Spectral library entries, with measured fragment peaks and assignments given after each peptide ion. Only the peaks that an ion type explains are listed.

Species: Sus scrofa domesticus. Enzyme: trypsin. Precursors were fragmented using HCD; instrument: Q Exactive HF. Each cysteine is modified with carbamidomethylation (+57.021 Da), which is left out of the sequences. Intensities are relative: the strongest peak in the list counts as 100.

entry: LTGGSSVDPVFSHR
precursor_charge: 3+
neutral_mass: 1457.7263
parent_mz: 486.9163
productMz: [110.072, 115.050, 120.081, 157.061, 158.093, 159.076, 159.113, 175.071, 175.119, 187.108, 187.144, 197.129, 202.083, 213.087, 215.139, 216.098, 225.098, 289.114, 295.152, 302.135, 303.132, 371.702, 382.179, 399.210, 429.218, 529.253, 546.278, 645.347, 699.331, 717.336, 724.387, 725.374, 742.399, 857.426, 956.499, 1043.521]
relInt: [10, 4, 11, 5, 3, 8, 9, 4, 27, 6, 40, 13, 4, 3, 18, 8, 5, 3, 4, 6, 4, 21, 4, 22, 4, 4, 53, 14, 5, 12, 4, 6, 100, 27, 6, 4]
ion: ["immonium H", "int GG", "immonium F", "int SS-H2O", "y1-NH3", "int TG", "int SV-CO", "int SS", "y1", "int SV", "a2", "b2-H2O", "int GGS", "int DP", "b2", "int TGG", "int SH", "int GGSS", "y2-NH3", "int SVD", "int TGGS", "y6++", "y3-NH3", "y3", "y7++", "y4-NH3", "y4", "y5", "b8-H2O", "b8", "y6-H2O", "y6-NH3", "y6", "y7", "y8", "y9"]
How sure: very strong

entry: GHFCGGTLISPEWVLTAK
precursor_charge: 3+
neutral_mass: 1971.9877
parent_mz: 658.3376
productMz: [147.113, 157.097, 159.092, 185.092, 195.089, 199.108, 201.125, 218.151, 227.103, 258.161, 286.156, 296.125, 308.107, 314.134, 319.198, 342.156, 350.137, 406.681, 413.182, 414.271, 415.197, 432.282, 472.267, 500.214, 502.193, 512.248, 515.787, 531.351, 559.209, 616.234, 625.336, 689.287, 699.268, 717.280, 717.431, 802.367, 812.351, 828.466, 830.361, 846.473, 943.533, 1030.559]
relInt: [14, 12, 17, 12, 34, 24, 15, 17, 41, 8, 7, 7, 7, 18, 34, 32, 11, 10, 44, 9, 8, 41, 54, 10, 10, 26, 9, 34, 8, 18, 10, 12, 57, 66, 60, 30, 52, 6, 100, 33, 83, 57]
ion: ["y1", "int SP-CO", "immonium W", "int SP", "b2", "int PE-CO", "y2-NH3", "y2", "int PE", "int WV-CO", "int WV", "int SPE-H2O", "int FC", "int SPE", "y3", "b3", "b7-H2O++", "b8-H2O++", "int PEW", "y4-H2O", "int EWV", "y4", "y8++", "int SPEW", "b4", "int PEWV", "y9++", "y5", "b5", "b6", "int PEWVL", "a7", "b7-H2O", "b7", "y6", "a8", "b8-H2O", "y7-H2O", "b8", "y7", "y8", "y9"]
How sure: very strong

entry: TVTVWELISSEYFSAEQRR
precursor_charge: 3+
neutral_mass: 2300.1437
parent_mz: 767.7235
productMz: [159.092, 173.129, 175.119, 183.113, 201.124, 284.161, 288.134, 302.172, 316.129, 383.230, 429.214, 459.279, 516.248, 528.766, 636.802, 680.319, 729.364, 736.860, 793.403, 848.917, 857.924, 876.431, 893.466, 941.957, 950.964, 1000.499, 1039.506, 1042.018, 1051.024, 1255.583, 1342.607, 1359.637, 1455.691]
relInt: [14, 79, 16, 3, 33, 30, 3, 19, 17, 12, 8, 8, 5, 8, 6, 20, 6, 26, 41, 7, 46, 6, 3, 5, 100, 26, 6, 4, 71, 4, 13, 4, 4]
ion: ["immonium W", "a2", "y1", "b2-H2O", "b2", "b3-H2O", "int WE-CO", "b3", "int WE", "b4-H2O", "int WEL", "y3", "int TVWE", "y8++", "y10++", "y11++", "y6-NH3", "y12++", "y13++", "y14-H2O++", "y14++", "y7-NH3", "y7", "y15-H2O++", "y15++", "y16++", "y8-NH3", "y17-H2O++", "y17++", "y10-NH3", "y11-NH3", "y11", "y12-NH3"]
How sure: very strong